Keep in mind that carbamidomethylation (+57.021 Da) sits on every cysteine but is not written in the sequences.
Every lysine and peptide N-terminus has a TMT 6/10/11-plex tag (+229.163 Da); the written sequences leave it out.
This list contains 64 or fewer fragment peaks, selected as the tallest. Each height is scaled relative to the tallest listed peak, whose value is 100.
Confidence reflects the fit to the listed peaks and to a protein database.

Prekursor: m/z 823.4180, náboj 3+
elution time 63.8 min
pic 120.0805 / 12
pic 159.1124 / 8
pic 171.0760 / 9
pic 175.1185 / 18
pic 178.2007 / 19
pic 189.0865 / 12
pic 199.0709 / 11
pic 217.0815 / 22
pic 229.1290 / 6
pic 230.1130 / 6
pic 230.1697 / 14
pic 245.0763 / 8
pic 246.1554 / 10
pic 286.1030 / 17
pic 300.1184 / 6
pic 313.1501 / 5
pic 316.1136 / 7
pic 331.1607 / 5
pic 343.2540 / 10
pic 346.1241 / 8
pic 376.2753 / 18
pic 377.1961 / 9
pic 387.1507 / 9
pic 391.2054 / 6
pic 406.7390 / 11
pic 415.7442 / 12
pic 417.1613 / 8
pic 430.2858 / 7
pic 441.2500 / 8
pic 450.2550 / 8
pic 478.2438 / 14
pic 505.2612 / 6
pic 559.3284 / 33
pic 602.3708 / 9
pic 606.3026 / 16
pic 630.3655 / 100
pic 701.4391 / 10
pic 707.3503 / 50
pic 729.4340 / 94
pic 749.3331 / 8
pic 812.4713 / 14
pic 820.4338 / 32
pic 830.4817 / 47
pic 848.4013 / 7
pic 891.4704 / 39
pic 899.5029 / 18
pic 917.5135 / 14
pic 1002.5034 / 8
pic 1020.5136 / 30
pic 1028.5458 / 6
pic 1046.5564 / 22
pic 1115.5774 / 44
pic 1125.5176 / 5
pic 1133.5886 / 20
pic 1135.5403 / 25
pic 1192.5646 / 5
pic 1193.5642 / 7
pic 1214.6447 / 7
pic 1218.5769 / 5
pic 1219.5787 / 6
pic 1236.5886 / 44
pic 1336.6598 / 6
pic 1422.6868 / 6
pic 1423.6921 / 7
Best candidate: LSEAVTSESVTDEAITQTMAR (very strong, 99%)
Formula: C99[13C]4H175N26[15N]O40S
Calculated monoisotopic mass: 2467.2315 Da
Precursor error: +0.3 ppm
Explained intensity: 83%
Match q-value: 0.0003
From protein: Threonine synthase-like 2 (Thnsl2, Q80W22)
Protein positions: 360-380
Order taken from the database: none
Assignments: TS-H2O internal at 171.0760 | y1 at 175.1185 | TS internal at 189.0865 | SE-H2O internal at 199.0709 | SE internal at 217.0815 | y2-NH3 at 229.1290 | TQ internal at 230.1130 | intact tag at 230.1697 | DE internal at 245.0763 | y2 at 246.1554 | TQT-H2O internal at 313.1501 | DEA internal at 316.1136 | TQT internal at 331.1607 | b1 at 343.2540 | TDE internal at 346.1241 | y3 at 377.1961 | TDEA internal at 417.1613 | b2 at 430.2858 | y4 at 478.2438 | b3 at 559.3284 | a4 at 602.3708 | y5 at 606.3026 | b4 at 630.3655 | a5 at 701.4391 | y6 at 707.3503 | b5 at 729.4340 | b6-H2O at 812.4713 | y7 at 820.4338 | b6 at 830.4817 | y8 at 891.4704 | b7-H2O at 899.5029 | b7 at 917.5135 | y9-H2O at 1002.5034 | y9 at 1020.5136 | b8-H2O at 1028.5458 | b8 at 1046.5564 | b9-H2O at 1115.5774 | b9 at 1133.5886 | y10 at 1135.5403 | b10-H2O at 1214.6447 | y11-H2O at 1218.5769 | y11-H2O M+1 at 1219.5787 | y11 at 1236.5886 | y13 at 1422.6868 | y13 M+1 at 1423.6921

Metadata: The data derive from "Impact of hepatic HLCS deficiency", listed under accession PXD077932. Organism(s): Mus musculus. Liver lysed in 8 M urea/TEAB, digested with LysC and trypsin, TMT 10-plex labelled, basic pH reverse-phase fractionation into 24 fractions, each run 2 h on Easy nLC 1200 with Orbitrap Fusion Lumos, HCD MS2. The sample: run type: fraction series; material: liver; genotype: Hlcs floxed; time: 24 h fasted; tmt mix: eGFP-injected control and iCre-injected Hlcs liver knockout; fraction: 18. Digest: trypsin. The measurements used Orbitrap Fusion Lumos as the mass spectrometer and HCD for fragmentation.